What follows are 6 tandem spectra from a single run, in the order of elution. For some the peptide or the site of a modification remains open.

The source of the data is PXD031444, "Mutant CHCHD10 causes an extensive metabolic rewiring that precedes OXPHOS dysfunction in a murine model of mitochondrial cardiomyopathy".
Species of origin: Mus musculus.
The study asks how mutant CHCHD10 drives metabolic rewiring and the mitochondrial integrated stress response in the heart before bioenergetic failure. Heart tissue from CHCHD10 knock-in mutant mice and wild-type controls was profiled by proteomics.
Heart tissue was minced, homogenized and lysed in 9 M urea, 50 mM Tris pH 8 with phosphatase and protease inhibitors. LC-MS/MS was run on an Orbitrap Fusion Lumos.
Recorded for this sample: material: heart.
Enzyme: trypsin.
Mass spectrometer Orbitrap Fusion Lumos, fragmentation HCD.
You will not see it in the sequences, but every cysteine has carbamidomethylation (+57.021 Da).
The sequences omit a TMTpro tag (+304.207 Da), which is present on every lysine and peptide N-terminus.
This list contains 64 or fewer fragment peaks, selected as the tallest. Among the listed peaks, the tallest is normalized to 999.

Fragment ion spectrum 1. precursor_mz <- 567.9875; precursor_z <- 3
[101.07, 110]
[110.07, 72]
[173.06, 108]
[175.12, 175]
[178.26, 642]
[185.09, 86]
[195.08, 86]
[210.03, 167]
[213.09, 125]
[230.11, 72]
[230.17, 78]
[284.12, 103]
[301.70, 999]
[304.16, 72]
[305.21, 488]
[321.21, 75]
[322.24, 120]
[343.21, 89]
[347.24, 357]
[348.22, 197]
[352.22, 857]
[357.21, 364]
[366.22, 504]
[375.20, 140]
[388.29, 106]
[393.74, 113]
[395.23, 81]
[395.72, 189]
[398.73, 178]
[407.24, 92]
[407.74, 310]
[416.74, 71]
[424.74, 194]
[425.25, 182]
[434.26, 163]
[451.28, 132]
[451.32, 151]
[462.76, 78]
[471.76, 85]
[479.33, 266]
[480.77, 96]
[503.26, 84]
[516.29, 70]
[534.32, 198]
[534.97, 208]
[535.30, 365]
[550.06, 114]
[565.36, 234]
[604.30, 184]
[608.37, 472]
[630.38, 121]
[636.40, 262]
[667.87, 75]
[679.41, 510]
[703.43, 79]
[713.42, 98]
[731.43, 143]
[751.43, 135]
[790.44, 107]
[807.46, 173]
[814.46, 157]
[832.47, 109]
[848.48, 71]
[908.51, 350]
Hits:
  DLGLEPRELAER (weak)
Matched peaks:
y1	175.12
y2	304.16
cleaved tag	305.21
y3	375.20
b7-H2O^2	534.32
b4	703.43
b5-H2O	814.46
b5	832.47

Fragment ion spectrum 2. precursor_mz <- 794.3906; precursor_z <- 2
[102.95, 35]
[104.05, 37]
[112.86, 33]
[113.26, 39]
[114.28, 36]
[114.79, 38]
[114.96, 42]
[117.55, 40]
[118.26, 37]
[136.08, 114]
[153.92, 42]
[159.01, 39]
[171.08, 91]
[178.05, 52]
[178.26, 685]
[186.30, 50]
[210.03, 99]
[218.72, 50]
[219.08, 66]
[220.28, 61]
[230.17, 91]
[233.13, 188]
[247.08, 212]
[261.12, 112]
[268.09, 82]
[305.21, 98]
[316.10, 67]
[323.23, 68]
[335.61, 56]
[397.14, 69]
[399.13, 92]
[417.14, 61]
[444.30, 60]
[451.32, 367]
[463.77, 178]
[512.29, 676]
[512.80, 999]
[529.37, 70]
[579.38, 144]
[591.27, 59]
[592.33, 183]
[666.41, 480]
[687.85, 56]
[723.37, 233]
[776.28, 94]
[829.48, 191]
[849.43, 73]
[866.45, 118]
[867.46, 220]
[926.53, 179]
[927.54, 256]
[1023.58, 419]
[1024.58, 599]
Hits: none found

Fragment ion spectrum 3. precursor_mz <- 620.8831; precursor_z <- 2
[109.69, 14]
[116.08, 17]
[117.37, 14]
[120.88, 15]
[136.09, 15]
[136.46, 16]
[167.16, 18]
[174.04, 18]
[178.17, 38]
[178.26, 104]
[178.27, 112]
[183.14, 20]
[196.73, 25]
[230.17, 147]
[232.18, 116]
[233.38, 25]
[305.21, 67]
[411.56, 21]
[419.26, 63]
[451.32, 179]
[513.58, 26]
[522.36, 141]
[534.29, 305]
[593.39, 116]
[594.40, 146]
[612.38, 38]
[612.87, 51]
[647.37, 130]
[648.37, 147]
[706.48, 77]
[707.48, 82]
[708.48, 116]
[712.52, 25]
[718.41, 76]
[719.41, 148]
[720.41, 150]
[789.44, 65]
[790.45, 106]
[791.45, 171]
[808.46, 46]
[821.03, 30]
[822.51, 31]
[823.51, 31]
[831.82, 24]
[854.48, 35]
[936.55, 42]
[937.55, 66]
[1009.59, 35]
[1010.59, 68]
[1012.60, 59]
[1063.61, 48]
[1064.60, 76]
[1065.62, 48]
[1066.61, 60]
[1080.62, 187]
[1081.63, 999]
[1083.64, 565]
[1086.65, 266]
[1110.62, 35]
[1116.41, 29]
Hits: unidentified

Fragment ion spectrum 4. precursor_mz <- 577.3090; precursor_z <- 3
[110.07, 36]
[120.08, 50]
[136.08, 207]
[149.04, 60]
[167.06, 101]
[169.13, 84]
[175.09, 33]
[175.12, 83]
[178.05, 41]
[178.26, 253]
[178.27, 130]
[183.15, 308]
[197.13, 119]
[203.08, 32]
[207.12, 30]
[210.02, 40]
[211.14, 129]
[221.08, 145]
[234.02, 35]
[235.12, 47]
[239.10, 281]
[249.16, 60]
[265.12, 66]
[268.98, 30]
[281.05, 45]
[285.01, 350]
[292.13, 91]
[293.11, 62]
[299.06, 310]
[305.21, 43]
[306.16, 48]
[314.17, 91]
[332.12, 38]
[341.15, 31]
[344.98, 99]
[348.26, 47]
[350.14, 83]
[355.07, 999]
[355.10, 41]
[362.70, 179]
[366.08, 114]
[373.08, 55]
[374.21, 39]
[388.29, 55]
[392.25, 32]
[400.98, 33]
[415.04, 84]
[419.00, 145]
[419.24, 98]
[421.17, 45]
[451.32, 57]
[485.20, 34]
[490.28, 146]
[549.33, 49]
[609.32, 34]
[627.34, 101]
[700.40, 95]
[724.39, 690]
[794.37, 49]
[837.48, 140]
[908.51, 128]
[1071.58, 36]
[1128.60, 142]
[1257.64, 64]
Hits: no peptide assigned

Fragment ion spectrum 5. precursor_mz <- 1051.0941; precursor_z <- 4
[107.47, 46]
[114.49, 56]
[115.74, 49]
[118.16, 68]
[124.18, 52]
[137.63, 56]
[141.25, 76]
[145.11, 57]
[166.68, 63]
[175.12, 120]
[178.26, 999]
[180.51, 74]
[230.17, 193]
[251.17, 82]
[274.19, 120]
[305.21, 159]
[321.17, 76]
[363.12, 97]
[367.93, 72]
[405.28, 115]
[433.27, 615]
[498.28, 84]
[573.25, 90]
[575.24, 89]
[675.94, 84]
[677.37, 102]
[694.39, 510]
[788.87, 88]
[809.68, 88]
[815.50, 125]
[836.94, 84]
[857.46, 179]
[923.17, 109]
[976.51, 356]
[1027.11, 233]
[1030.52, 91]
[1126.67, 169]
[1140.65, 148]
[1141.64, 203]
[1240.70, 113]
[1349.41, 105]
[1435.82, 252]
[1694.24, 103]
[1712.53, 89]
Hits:
  QPIEEEASSKEDPTPSKPVVGIIYPPPEVR (strong)
Theoretical neutral mass: 4200.3140 Da | Mass error: +7.9 ppm
Matched peaks:
y1	175.12
y2	274.19
cleaved tag	305.21
a1	405.28
b1	433.27
y6-NH3	677.37
y6	694.39
PTPSK internal	815.50
y7	857.46
b12^2	976.51
y10	1140.65
y13	1435.82

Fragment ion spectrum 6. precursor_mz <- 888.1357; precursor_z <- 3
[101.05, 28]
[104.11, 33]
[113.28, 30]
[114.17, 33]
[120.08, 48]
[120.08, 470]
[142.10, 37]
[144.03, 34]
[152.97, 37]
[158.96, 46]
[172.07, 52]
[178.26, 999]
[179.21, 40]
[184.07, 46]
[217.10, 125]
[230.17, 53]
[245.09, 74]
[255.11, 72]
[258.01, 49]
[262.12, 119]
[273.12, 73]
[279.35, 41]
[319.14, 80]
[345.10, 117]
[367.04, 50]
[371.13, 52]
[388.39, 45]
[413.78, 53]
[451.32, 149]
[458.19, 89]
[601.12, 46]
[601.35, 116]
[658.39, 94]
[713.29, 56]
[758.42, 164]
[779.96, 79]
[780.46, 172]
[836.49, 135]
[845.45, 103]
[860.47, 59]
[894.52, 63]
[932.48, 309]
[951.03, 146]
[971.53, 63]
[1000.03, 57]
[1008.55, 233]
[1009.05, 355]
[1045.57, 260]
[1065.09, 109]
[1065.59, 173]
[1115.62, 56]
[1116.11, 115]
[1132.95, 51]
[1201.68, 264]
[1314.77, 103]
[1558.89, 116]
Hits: unidentified